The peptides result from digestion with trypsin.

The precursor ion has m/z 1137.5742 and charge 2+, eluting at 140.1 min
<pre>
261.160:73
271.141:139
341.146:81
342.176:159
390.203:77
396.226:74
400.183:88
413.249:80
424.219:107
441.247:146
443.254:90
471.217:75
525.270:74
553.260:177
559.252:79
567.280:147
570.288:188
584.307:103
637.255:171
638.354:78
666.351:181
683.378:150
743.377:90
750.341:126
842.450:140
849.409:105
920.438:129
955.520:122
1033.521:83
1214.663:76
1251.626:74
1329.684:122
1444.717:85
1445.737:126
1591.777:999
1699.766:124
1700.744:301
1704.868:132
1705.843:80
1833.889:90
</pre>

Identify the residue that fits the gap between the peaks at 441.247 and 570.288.
The gap comes to 129.041. The residue that fits is glutamate (E), residue mass 129.043.

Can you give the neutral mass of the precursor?
Using (m/z − 1.00728) × 2, the mass is 2273.134 Da.

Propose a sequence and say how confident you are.
AVGNVEIPQDAFLAVLKMDDE (prob. 0.99)

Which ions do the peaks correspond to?
261.160 [internal-FL]; 271.141 [internal-VGN]; 341.146 [internal-PQD]; 342.176 [b4]; 400.183 [internal-GNVE]; 424.219 [b5-NH3]; 441.247 [b5]; 553.260 [b6-NH3]; 559.252 [internal-PQDAF]; 570.288 [b6]; 637.255 [y5]; 666.351 [b7-NH3]; 683.378 [b7]; 750.341 [y6]; 849.409 [y7]; 920.438 [y8]; 1033.521 [y9]; 1251.626 [y11]; 1591.777 [y14]; 1704.868 [y15]; 1833.889 [y16]

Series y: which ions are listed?
y5, y6, y7, y8, y9, y11, y14, y15 and y16.

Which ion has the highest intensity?
The peak at m/z 1591.777 comes from y14, that is, the last 14 residues (PQDAFLAVLKMDDE), charge 1+.